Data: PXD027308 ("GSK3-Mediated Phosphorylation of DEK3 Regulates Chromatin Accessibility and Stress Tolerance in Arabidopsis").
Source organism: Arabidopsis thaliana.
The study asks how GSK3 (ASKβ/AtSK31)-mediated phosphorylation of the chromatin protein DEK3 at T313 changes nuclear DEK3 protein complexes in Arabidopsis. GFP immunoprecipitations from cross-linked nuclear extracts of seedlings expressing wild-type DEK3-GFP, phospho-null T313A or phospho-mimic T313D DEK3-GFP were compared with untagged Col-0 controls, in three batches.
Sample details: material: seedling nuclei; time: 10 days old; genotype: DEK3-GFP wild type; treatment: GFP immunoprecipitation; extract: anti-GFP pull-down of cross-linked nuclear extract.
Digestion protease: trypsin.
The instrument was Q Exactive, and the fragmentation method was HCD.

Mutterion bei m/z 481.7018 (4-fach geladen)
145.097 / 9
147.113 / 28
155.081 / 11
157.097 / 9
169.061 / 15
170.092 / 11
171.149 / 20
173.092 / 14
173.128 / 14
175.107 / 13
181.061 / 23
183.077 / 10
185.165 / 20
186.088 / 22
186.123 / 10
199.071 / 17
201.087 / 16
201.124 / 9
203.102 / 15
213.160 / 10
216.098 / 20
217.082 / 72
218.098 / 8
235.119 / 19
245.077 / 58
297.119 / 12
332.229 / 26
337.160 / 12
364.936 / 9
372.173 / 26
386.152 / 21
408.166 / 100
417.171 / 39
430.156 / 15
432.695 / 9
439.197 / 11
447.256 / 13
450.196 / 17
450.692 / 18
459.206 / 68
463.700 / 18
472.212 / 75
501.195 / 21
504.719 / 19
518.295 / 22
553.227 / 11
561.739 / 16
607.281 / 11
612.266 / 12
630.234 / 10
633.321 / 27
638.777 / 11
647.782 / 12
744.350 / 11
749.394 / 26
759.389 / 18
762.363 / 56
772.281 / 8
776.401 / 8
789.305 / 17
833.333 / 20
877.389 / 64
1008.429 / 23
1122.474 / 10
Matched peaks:
y1 147.113
y3 332.229
y4 447.256
y5 518.295
y6 633.321
y7 762.363
y8 877.389
y8^2 439.197
y9 1008.429
y9^2 504.719
y10 1122.474
y10^2 561.739
y11^2 612.266
y12^2 647.782
b2 245.077
b4 430.156
b5 501.195
b6 630.234
y7-H2O 744.350
y10-NH3^2 553.227
y12-H2O^2 638.777
a2 217.082
Potential peptides:
- DEGQAEATNMDEDADGKK (confidence 0.99)
Intensity explained: 39%; Cleavages seen: 14 of 17; Measured neutral mass: 1922.778 Da; Order taken from the database: D1-E2, G3-Q4, G16-K17